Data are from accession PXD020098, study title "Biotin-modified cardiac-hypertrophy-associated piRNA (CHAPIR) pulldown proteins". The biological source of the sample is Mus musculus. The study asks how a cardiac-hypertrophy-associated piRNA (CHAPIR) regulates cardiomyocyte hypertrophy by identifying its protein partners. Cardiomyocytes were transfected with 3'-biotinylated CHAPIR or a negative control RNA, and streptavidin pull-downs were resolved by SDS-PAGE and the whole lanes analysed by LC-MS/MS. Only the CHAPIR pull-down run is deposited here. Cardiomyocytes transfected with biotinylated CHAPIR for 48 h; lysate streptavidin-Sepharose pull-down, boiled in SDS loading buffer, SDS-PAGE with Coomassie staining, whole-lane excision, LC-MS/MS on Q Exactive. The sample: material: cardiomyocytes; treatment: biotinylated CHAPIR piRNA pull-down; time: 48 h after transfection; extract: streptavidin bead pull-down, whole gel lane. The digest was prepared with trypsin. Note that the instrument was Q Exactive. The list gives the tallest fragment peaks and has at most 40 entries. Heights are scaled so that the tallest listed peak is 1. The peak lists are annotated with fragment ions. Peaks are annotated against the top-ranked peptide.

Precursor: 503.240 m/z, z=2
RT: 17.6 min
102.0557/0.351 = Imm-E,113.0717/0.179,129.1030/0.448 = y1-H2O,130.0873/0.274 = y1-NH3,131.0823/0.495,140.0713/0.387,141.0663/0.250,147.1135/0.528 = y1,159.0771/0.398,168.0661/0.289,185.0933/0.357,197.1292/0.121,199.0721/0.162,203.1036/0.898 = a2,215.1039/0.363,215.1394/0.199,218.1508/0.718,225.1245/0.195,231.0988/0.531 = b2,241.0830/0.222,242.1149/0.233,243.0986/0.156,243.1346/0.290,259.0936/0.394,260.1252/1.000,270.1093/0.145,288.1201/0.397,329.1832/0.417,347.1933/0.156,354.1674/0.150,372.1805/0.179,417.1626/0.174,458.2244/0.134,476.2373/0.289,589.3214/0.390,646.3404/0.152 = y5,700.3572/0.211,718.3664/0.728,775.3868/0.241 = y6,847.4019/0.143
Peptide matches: {"TEELEQEK": "90%"}
Mods: none
Molecular formula: C41H68N10O19
Monoisotopic mass: 1004.4662 Da
Share of listed intensity explained: 26%
Bonds covered: 3 of 7
Source protein: Retinal guanylyl cyclase 1 (Gucy2e, P52785)
Position in protein: 842-849
Neutral mass: 1004.465 Da
Order taken from the database: T1-E2, L4-E7